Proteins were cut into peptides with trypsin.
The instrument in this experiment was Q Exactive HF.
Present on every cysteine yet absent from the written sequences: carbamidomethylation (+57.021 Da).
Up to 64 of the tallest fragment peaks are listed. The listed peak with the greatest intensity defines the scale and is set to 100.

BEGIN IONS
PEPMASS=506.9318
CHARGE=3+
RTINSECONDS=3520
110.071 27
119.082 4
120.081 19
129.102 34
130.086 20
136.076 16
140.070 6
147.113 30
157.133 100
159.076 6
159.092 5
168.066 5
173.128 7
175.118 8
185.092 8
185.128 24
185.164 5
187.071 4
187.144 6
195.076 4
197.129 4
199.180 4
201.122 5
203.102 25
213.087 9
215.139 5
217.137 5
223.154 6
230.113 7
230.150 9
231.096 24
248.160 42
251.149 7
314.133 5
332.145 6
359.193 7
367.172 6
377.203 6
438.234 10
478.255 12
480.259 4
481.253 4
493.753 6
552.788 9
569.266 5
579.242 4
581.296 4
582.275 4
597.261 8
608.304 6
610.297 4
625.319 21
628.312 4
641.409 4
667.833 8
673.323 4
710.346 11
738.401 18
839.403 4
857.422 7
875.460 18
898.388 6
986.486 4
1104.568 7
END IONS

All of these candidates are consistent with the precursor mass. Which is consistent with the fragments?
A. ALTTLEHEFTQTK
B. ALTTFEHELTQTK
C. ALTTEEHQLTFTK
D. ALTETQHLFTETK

Choice D, ALTETQHLFTETK.

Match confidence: secure
Fragment ions: 147.113 = y1, 248.160 = y2, 377.203 = y3, 478.255 = y4, 625.319 = y5, 738.401 = y6, 875.460 = y7, 438.234 = y7²⁺, 1104.568 = y9, 552.788 = y9²⁺, 667.833 = y11²⁺, 185.128 = b2, 129.102 = y1-H2O, 130.086 = y1-NH3, 230.150 = y2-H2O, 359.193 = y3-H2O, 986.486 = y8-NH3, 493.753 = y8-NH3²⁺, 157.133 = a2, 187.144 = LT-CO internal, 197.129 = LT-H2O internal, 203.102 = TE-CO internal, 213.087 = TE-H2O internal, 215.139 = LT internal, 223.154 = HL-CO internal, 230.113 = TQ internal, 231.096 = TE internal, 251.149 = HL internal, 314.133 = TET-H2O internal, 332.145 = TET internal, 367.172 = TQH internal, 480.259 = TQHL internal, 110.071 = H immonium, 120.081 = F immonium